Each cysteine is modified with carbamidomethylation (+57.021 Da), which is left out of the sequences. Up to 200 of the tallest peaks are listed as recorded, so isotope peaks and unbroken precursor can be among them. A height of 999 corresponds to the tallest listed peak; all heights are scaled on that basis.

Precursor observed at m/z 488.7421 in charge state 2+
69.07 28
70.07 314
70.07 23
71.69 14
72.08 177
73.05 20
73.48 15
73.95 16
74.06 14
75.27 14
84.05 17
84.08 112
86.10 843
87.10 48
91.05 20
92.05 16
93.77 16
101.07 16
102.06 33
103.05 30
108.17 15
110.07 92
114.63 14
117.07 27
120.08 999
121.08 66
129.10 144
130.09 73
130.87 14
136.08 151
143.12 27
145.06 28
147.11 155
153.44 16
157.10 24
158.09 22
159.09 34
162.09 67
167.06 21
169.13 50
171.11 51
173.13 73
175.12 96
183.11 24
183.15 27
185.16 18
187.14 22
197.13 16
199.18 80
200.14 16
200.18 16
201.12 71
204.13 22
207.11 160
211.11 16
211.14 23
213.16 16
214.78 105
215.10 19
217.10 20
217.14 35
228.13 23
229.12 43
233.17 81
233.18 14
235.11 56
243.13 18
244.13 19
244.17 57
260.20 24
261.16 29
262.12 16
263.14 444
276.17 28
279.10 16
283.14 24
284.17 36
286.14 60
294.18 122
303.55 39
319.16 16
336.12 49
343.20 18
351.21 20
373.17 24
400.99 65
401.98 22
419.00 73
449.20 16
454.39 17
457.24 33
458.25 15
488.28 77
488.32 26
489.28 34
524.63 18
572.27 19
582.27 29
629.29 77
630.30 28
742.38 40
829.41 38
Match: FSIGDYFK (98%)
Modifications: none
Chemical formula: C48H65N9O13
Calculated mass: 975.4702 Da
Matched intensity: 55%
Bond coverage: 7 of 7
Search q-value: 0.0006
Protein match: Alanine--tRNA ligase (alaS, P67010)
Residues: 94-101
Specificity: one end was not made by the enzyme
Stretches of unproven order: none
Peaks accounted for:
immonium K-NH3 84.08
immonium L/I 86.10
immonium L/I isotope 87.10
immonium F 120.08
immonium F isotope 121.08
y1-H2O 129.10
y1-NH3 130.09
immonium Y 136.08
internal-IG-CO 143.12
y1 147.11
internal-IG 171.11
internal-SI-CO 173.13
internal-SI-H2O 183.11
internal-SI 201.12
a2 207.11
b2-H2O 217.10
b2 235.11
y2-H2O 276.17
internal-DY 279.10
internal-IGD 286.14
y2 294.18
internal-GDY 336.12
internal-SIGD 373.17
internal-IGDY 449.20
y3 457.24
y3 isotope 458.25
y4 572.27
y5 629.29
y5 isotope 630.30
y6 742.38
y7 829.41

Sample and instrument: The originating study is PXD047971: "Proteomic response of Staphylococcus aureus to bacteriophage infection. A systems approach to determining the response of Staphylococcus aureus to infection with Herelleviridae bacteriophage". The sample analysed here came from Staphylococcus aureus. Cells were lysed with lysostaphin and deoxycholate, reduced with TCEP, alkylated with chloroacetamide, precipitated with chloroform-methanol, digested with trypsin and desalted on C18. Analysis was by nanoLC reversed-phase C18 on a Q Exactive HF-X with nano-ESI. Sample details: strain: SA191REV (sequence type 239); material: cells; medium: LB. The protease used was trypsin.